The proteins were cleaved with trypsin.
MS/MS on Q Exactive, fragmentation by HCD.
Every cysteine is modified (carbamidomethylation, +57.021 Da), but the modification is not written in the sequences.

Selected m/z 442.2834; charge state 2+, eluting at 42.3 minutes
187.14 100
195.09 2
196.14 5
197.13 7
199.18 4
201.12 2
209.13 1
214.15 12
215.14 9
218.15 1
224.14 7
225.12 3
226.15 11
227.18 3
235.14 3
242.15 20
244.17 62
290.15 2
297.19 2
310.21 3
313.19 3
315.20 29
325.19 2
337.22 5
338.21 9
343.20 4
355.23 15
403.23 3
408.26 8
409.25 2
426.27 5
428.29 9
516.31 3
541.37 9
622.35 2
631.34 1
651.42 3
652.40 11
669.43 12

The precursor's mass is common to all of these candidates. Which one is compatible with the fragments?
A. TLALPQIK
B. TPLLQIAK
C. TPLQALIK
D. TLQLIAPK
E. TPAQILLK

Option D: TLQLIAPK.

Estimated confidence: almost certain
Peak identities:
187.14	a2
244.17	y2
315.20	y3
242.15	internal LQ
355.23	internal LQL
669.43	y6
214.15	internal LQ-CO
226.15	y2-H2O
652.40	y6-NH3
541.37	y5
215.14	b2
428.29	y4
197.13	b2-H2O
426.27	internal QLIA
343.20	b3
199.18	internal LI-CO
227.18	internal LI
297.19	y3-H2O
325.19	b3-H2O